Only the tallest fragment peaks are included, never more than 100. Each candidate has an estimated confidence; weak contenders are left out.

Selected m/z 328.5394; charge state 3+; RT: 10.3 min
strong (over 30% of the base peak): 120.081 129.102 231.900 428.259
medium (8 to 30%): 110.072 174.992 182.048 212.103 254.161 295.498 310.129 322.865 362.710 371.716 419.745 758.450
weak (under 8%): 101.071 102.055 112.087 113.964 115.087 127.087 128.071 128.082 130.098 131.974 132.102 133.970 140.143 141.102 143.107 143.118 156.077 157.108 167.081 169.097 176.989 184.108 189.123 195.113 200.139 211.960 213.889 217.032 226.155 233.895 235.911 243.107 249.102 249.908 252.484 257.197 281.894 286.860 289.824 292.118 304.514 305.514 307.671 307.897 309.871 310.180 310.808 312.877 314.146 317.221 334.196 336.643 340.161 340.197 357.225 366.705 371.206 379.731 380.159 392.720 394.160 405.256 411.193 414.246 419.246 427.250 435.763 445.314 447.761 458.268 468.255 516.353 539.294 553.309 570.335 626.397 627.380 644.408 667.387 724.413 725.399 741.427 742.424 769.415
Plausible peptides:
1) KPNQAKKGL - 99%
Elemental formula: C43H78N14O12
Bond coverage: 8 of 8
Taxon: Homo sapiens
Neutral mass: 982.596 Da
Peak annotations: 132.102 = y1 +L; 189.123 = y2 +G; 317.221 = y3 +K; 445.314 = y4 +K; 516.353 = y5 +A; 644.408 = y6 +Q; 758.450 = y7 +N; 379.731 = y7^2; 428.259 = y8^2 +P; 226.155 = b2 +KP; 340.197 = b3 +N; 468.255 = b4 +Q; 539.294 = b5 +A; 667.387 = b6 +K; 334.196 = b6^2; 627.380 = y6-17; 741.427 = y7-17; 419.745 = y8-17^2; 322.865 = precursor-17^3; 314.146 = internal-NQA; 340.161 = internal-PNQ; 101.071 = immonium Q

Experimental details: The sample is from Homo sapiens. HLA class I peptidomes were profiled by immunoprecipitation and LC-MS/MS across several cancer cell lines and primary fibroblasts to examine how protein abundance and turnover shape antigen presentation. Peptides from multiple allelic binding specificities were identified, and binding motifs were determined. Conditions of this sample: strain: JY; material: cells; extract: HLA class I bound peptides (immunoprecipitation); method: Q Exactive. Fragmentation was done with HCD.